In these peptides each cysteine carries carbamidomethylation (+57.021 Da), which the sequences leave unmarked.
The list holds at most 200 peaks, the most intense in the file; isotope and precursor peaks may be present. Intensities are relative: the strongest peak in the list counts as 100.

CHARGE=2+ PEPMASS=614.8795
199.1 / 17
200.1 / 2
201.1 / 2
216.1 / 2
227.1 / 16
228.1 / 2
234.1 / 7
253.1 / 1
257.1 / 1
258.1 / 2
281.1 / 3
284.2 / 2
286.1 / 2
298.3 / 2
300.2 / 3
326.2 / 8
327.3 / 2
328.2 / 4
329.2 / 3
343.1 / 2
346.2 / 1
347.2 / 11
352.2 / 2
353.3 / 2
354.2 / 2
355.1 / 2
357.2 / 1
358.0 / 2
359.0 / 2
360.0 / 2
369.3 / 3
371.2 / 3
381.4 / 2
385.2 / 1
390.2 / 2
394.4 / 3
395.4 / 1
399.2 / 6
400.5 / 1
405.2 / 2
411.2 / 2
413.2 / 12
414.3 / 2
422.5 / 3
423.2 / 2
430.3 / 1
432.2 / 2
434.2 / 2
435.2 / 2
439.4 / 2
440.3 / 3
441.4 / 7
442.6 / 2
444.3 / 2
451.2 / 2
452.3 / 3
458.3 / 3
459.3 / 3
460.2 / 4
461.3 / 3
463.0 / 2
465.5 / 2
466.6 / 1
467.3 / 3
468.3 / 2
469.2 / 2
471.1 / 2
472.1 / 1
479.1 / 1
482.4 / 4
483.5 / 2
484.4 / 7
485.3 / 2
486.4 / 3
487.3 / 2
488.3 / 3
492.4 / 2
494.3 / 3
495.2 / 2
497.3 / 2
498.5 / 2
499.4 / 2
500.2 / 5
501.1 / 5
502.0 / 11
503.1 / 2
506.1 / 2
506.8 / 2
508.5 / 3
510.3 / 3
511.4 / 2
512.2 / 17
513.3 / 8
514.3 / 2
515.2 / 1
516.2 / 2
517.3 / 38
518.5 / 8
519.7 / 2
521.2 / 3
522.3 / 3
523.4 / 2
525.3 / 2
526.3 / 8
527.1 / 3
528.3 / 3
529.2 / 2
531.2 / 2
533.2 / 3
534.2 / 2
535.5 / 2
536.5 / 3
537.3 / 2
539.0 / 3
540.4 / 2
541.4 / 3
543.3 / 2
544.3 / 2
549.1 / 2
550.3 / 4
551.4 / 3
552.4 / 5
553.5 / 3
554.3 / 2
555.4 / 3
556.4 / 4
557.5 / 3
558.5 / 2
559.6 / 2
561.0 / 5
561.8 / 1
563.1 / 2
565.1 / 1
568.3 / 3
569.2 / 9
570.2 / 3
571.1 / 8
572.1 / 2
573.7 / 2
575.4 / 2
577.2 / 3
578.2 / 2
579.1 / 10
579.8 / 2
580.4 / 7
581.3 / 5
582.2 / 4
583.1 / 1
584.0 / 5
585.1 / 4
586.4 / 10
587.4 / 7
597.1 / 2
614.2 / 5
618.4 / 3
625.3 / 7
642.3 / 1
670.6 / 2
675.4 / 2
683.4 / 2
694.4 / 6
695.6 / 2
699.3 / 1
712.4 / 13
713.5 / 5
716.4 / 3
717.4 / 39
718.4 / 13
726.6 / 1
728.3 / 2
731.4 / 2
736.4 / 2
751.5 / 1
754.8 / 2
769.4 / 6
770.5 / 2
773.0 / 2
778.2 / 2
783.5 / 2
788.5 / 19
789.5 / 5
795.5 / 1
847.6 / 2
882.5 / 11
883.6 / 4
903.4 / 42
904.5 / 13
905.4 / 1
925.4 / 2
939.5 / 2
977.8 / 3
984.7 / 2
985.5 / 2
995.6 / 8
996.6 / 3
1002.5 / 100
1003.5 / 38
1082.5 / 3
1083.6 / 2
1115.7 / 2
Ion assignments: 234.1: y2 +SK; 347.2: y3 +L; 460.2: y4 +L; 517.3: y5 +G; 717.4: y7 +IS; 788.5: y8 +A; 903.4: y9 +D; 1002.5: y10 +V; 502.0: y10^2; 227.1: b2 +LI; 326.2: b3 +V; 512.2: b5 +DA; 625.3: b6 +I; 712.4: b7 +S; 769.4: b8 +G; 882.5: b9 +L; 995.6: b10 +L; 586.4: y6-18; 985.5: y10-17; 423.2: b4-18; 494.3: b5-18; 694.4: b7-18; 199.1: a2; 413.2: a4; 513.3: b5 M+1; 518.5: y5 M+1; 695.6: b7-18 M+1; 713.5: b7 M+1; 718.4: y7 M+1; 789.5: y8 M+1; 883.6: b9 M+1; 904.5: y9 M+1; 996.6: b10 M+1; 1003.5: y10 M+1
Candidates, best first:
1) LIVDAISGLLSK [near certain]
Modifications: none; Formula: C56H101N13O17; Precursor mass error: +0.5 ppm; Explained intensity: 54%; Protein match: TOG domain-containing protein (TCDM_02382, V5BWD5); Protein positions: 893-904; Observed mass: 1227.744 Da; Stretches of unproven order: S11-K12

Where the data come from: Sample: Trypanosoma cruzi Dm28c. Recorded for this sample: strain: Dm28c; genotype: wild type. The peptides come from proteins digested with trypsin. The experiment used LTQ Orbitrap XL ETD as its mass spectrometer. Fragment m/z values are accurate only to about 0.5.